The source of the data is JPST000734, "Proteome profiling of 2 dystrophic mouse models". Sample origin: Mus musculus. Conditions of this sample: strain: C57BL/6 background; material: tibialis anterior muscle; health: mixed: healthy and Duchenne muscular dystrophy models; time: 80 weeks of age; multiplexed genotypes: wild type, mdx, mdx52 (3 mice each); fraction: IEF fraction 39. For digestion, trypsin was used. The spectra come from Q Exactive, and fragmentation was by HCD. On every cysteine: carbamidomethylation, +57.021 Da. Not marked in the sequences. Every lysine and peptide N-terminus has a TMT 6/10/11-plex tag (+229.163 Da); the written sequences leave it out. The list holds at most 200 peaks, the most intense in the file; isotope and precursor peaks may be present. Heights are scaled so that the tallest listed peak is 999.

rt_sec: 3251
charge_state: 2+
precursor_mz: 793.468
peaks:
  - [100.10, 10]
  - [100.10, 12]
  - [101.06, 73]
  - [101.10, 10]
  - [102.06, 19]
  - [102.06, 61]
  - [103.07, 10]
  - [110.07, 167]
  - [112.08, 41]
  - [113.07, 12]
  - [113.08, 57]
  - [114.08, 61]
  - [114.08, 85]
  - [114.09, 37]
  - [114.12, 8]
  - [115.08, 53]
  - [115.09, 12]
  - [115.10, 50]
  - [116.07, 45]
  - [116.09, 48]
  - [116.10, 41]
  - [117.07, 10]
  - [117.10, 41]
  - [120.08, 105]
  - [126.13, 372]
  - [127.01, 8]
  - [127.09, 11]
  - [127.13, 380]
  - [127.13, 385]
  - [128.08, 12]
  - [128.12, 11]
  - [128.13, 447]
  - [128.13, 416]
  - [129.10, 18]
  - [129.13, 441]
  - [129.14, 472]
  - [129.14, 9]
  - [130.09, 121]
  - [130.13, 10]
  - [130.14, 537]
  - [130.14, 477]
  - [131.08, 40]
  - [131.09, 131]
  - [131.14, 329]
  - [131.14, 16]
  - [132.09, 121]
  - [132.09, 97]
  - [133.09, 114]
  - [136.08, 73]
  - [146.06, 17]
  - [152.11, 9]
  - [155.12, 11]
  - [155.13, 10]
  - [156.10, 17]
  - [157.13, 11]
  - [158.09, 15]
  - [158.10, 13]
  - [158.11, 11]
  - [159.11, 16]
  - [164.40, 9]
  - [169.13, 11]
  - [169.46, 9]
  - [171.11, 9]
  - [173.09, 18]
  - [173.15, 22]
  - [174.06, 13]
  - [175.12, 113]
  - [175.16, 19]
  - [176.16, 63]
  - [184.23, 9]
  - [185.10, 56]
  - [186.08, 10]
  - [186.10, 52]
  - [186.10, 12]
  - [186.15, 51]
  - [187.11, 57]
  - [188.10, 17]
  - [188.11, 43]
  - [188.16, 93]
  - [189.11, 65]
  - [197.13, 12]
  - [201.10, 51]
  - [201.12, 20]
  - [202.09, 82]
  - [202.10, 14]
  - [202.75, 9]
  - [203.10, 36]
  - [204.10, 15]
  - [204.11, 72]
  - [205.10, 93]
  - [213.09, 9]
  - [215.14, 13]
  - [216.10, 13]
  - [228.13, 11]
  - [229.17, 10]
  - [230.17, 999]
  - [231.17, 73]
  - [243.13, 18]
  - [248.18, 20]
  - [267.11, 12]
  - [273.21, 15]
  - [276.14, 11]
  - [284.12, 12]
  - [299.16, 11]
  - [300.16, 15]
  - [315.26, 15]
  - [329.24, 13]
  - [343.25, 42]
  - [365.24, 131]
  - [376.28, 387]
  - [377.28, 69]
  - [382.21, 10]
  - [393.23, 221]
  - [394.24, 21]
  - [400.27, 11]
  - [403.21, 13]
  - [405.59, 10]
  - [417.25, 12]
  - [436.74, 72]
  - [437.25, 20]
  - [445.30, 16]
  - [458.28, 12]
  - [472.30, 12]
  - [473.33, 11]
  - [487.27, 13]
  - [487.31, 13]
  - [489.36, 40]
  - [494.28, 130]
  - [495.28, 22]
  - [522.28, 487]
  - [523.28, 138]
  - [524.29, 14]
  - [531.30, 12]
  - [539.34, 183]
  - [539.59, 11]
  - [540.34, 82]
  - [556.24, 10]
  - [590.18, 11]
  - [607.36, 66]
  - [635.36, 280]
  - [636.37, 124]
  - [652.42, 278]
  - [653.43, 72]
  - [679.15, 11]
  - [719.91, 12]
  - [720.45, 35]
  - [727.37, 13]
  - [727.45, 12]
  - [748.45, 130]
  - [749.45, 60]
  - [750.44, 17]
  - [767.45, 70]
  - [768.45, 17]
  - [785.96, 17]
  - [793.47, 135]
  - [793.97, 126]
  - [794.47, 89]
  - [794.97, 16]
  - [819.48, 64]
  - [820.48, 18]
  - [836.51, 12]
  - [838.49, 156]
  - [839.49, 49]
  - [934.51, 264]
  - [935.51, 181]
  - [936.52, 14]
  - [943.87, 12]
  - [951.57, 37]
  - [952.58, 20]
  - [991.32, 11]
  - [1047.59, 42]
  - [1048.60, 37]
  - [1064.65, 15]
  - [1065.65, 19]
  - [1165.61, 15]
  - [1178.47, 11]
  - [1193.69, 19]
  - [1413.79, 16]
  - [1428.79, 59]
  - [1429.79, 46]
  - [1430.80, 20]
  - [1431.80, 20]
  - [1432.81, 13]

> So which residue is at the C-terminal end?
Lysine, written K.

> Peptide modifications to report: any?
No, none.

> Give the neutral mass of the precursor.
It comes to 1584.921 Da, via (m/z − 1.00728) × 2.

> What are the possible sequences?
1. YELIADIYK | 0.99

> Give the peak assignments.
y1 376.28
y2 539.34
y3 652.42
y4 767.45
y5 838.49
y6 951.57
y7 1064.65
y8 1193.69
b1 393.23
b2 522.28
b3 635.36
b4 748.45
b5 819.48
b6 934.51
b7 1047.59
a1 365.24
a2 494.28
a3 607.36
a4 720.45
p 2+ 793.47
int(EL-CO) 215.14
int(EL) 243.13
int(IAD) 300.16
imm. E 102.06
imm. Y 136.08
cleaved tag 230.17
tag reporter 126.13
tag reporter 127.13
tag reporter 127.13
tag reporter 128.12
tag reporter 128.13
tag reporter 128.13
tag reporter 129.13
tag reporter 129.14
tag reporter 129.14
tag reporter 130.13
tag reporter 130.14
tag reporter 130.14
tag reporter 131.14
tag reporter 131.14
cleaved tag 13C 231.17
y1 13C 377.28
b1 13C 394.24
a2 13C 495.28
b2 13C 523.28
b2 13C2 524.29
y2 13C 540.34
b3 13C 636.37
y3 13C 653.43
b4 13C 749.45
b4 13C2 750.44
y4 13C 768.45
p 2+ 13C 793.97
p 2+ 13C2 794.47
p 2+ 13C3 794.97
b5 13C 820.48
y5 13C 839.49
b6 13C 935.51
b6 13C2 936.52
y6 13C 952.58
b7 13C 1048.60
y7 13C 1065.65

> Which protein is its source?
Dedicator of cytokinesis protein 9 (Dock9, Q8BIK4), residues 1717 to 1725.

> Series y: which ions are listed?
y1, y2, y3, y4, y5, y6, y7 and y8.

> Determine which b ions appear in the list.
b1, b2, b3, b4, b5, b6 and b7.